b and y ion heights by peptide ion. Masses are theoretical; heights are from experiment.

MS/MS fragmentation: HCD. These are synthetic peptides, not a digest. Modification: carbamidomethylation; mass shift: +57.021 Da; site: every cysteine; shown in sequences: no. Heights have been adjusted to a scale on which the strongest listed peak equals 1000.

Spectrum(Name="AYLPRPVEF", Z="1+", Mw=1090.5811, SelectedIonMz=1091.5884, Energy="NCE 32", ions=[(295.129, 228, "y2"), (491.250, 631, "y4"), (601.346, 1000, "b5"), (744.404, 525, "y6"), (797.467, 219, "b7"), (926.509, 802, "b8")])

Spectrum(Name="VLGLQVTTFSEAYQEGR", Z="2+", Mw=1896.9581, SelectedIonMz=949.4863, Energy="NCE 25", ions=[(175.119, 24, "y1"), (213.160, 99, "b2"), (232.140, 86, "y2"), (270.181, 267, "b3"), (361.183, 74, "y3"), (383.265, 149, "b4"), (489.242, 122, "y4"), (511.324, 277, "b5"), (610.392, 273, "b6"), (652.305, 137, "y5"), (711.440, 67, "b7"), (723.342, 166, "y6"), (758.357, 95, "y13(2+)"), (812.488, 30, "b8"), (814.899, 32, "y14(2+)"), (843.410, 25, "y15(2+)"), (852.385, 135, "y7"), (899.952, 73, "y16(2+)"), (939.417, 472, "y8"), (959.556, 66, "b9"), (1046.588, 24, "b10"), (1086.485, 396, "y9"), (1175.631, 11, "b11"), (1187.533, 445, "y10"), (1246.668, 26, "b12"), (1288.580, 1000, "y11"), (1387.649, 481, "y12"), (1409.731, 17, "b13"), (1515.707, 330, "y13"), (1537.790, 13, "b14"), (1666.832, 13, "b15"), (1685.813, 91, "y15")])

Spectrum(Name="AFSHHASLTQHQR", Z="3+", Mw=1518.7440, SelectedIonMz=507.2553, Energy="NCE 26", ions=[(175.119, 99, "y1"), (219.113, 156, "b2"), (220.622, 107, "y3(2+)"), (303.178, 171, "y2"), (306.145, 35, "b3"), (335.175, 130, "y5(2+)"), (369.670, 140, "b7(2+)"), (426.212, 103, "b8(2+)"), (435.233, 125, "y7(2+)"), (440.236, 351, "y3"), (443.204, 49, "b4"), (470.752, 173, "y8(2+)"), (476.735, 141, "b9(2+)"), (539.281, 611, "y9(2+)"), (540.765, 37, "b10(2+)"), (568.295, 321, "y4"), (580.263, 99, "b5"), (607.810, 213, "y10(2+)"), (651.327, 1000, "y11(2+)"), (669.343, 361, "y5"), (724.861, 123, "y12(2+)"), (738.332, 134, "b7"), (782.427, 49, "y6"), (869.459, 99, "y7"), (940.496, 53, "y8")])

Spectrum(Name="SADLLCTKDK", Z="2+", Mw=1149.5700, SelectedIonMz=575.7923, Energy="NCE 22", ions=[(147.113, 224, "y1"), (159.076, 306, "b2"), (262.140, 216, "y2"), (274.103, 674, "b3"), (387.187, 369, "b4"), (390.235, 69, "y3"), (439.244, 345, "y7(2+)"), (491.282, 147, "y4"), (496.758, 1000, "y8(2+)"), (500.271, 222, "b5"), (502.740, 15, "b9(2+)"), (532.276, 194, "y9(2+)"), (651.313, 744, "y5"), (660.302, 71, "b6"), (761.350, 47, "b7"), (764.397, 691, "y6"), (877.481, 258, "y7"), (889.445, 78, "b8"), (992.508, 382, "y8"), (1004.472, 245, "b9")])

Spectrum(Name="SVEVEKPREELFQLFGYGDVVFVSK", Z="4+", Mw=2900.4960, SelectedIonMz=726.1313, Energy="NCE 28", ions=[(147.113, 87, "y1"), (187.108, 235, "b2"), (234.145, 387, "y2"), (316.150, 104, "b3"), (333.213, 224, "y3"), (415.219, 362, "b4"), (480.282, 409, "y4"), (507.269, 183, "y9(2+)"), (524.607, 136, "b13(3+)"), (544.261, 62, "b5"), (579.350, 475, "y5"), (609.314, 77, "y11(2+)"), (648.843, 113, "b11(2+)"), (678.419, 117, "y6"), (722.378, 281, "b12(2+)"), (786.407, 1000, "b13(2+)"), (793.445, 138, "y7"), (829.769, 104, "y21(3+)"), (842.949, 909, "b14(2+)"), (850.467, 662, "y8"), (916.483, 305, "b15(2+)"), (944.994, 356, "b16(2+)"), (1013.530, 197, "y9"), (1070.552, 531, "y10"), (1112.550, 89, "b19(2+)"), (1162.084, 146, "b20(2+)"), (1217.620, 158, "y11")])

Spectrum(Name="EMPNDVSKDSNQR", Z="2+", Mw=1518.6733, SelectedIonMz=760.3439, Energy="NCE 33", ions=[(175.119, 22, "y1"), (261.090, 36, "b2"), (303.178, 21, "y2"), (417.220, 13, "y3"), (417.707, 5, "y7(2+)"), (467.241, 18, "y8(2+)"), (504.252, 134, "y4"), (524.755, 46, "y9(2+)"), (581.776, 71, "y10(2+)"), (619.279, 103, "y5"), (630.302, 1000, "y11(2+)"), (686.281, 10, "b6"), (695.823, 61, "y12(2+)"), (747.374, 75, "y6"), (834.406, 289, "y7"), (933.475, 111, "y8"), (1016.435, 11, "b9"), (1048.502, 76, "y9"), (1162.545, 55, "y10"), (1259.597, 127, "y11")])

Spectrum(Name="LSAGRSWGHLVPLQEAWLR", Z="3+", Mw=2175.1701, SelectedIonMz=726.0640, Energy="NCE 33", ions=[(175.119, 127, "y1"), (201.123, 94, "b2"), (272.160, 28, "b3"), (288.203, 30, "y2"), (474.282, 26, "y3"), (476.741, 991, "b9(2+)"), (506.782, 156, "y8(2+)"), (533.283, 530, "b10(2+)"), (545.319, 65, "y4"), (556.317, 25, "y9(2+)"), (582.817, 162, "b11(2+)"), (674.362, 67, "y5"), (709.899, 23, "y12(2+)"), (802.421, 161, "y6"), (815.416, 159, "b8"), (915.505, 94, "y7"), (952.475, 169, "b9"), (988.534, 22, "y17(2+)"), (1012.557, 1000, "y8"), (1032.050, 27, "y18(2+)"), (1065.559, 61, "b10"), (1111.626, 138, "y9"), (1164.627, 106, "b11"), (1224.710, 39, "y10")])

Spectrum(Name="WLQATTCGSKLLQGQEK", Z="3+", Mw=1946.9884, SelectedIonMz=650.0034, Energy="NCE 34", ions=[(147.113, 1000, "y1"), (276.155, 238, "y2"), (300.171, 440, "b2"), (461.235, 840, "y4"), (472.282, 140, "y8(2+)"), (544.309, 326, "y10(2+)"), (589.294, 409, "y5"), (624.324, 619, "y11(2+)"), (674.848, 475, "y12(2+)"), (702.378, 681, "y6"), (725.372, 433, "y13(2+)"), (744.387, 155, "b13(2+)"), (760.891, 743, "y14(2+)"), (815.462, 623, "y7"), (824.920, 534, "y15(2+)"), (881.462, 377, "y16(2+)"), (1030.589, 160, "y9"), (1087.611, 443, "y10"), (1247.641, 289, "y11"), (1348.689, 221, "y12"), (1449.737, 161, "y13")])

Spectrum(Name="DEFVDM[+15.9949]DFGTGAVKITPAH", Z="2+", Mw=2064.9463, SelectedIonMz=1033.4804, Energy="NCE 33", ions=[(156.077, 1000, "y1"), (227.114, 187, "y2"), (245.077, 809, "b2"), (324.167, 889, "y3"), (392.145, 594, "b3"), (425.214, 313, "y4"), (491.214, 106, "b4"), (538.298, 73, "y5"), (599.833, 17, "y12(2+)"), (606.241, 67, "b5"), (666.393, 195, "y6"), (730.864, 42, "y14(2+)"), (753.276, 17, "b6"), (765.462, 59, "y7"), (788.377, 39, "y15(2+)"), (836.499, 39, "y8"), (837.911, 23, "y16(2+)"), (868.303, 22, "b7"), (893.520, 123, "y9"), (911.446, 15, "y17(2+)"), (994.568, 59, "y10"), (1051.589, 189, "y11"), (1198.658, 73, "y12"), (1313.685, 49, "y13")])

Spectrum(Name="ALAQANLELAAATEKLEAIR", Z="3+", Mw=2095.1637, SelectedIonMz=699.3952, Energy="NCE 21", ions=[(185.128, 565, "b2"), (256.166, 230, "b3"), (384.224, 177, "b4"), (455.261, 128, "b5"), (551.317, 43, "y10(2+)"), (569.304, 36, "b6"), (586.835, 46, "y11(2+)"), (643.377, 91, "y12(2+)"), (682.388, 55, "b7"), (707.899, 231, "y13(2+)"), (764.441, 109, "y14(2+)"), (821.462, 508, "y15(2+)"), (856.981, 933, "y16(2+)"), (921.010, 508, "y17(2+)"), (956.529, 1000, "y18(2+)"), (959.552, 16, "y8")])